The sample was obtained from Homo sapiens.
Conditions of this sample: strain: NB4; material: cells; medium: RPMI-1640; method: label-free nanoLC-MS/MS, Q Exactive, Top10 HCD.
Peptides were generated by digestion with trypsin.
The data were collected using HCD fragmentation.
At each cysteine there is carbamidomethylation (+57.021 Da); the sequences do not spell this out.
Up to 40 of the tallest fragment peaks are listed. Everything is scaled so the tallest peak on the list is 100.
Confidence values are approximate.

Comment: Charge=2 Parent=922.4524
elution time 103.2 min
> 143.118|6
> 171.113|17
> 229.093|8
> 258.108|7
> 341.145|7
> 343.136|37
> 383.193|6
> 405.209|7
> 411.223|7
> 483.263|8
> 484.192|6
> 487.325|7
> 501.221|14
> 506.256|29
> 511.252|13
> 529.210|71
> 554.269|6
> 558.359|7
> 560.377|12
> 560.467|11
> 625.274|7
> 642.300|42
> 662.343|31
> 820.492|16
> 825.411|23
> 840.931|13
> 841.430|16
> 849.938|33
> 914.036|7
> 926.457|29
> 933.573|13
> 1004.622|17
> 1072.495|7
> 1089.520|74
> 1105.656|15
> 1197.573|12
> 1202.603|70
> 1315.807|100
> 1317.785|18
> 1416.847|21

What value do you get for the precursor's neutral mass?
It is 1842.890 Da, since (m/z − 1.00728) × 2 gives that value.

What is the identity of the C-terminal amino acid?
K, that is, lysine.

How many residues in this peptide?
Length: 16 residues.

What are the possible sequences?
[Carbamyl]-GQNWLIYTYGVTNSGK
Estimated confidence: 99%

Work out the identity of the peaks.
y4 (405.209); y5 (506.256); y7 (662.343); y8 (825.411); y9 (926.457); y10 (1089.520); y11 (1202.603); b2 (229.093); b3 (343.136); b4 (529.210); b5 (642.300); y10-NH3 (1072.495); b5-NH3 (625.274); a4 (501.221)

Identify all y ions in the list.
y4, y5, y7, y8, y9, y10 and y11.

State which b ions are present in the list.
b2, b3, b4 and b5.

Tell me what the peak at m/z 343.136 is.
The ion b3 gives the peak at m/z 343.136; it corresponds to the first 3 residues (GQN), charge 1+.

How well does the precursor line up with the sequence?
Calculated m/z: 922.4523; error: +0.1 ppm.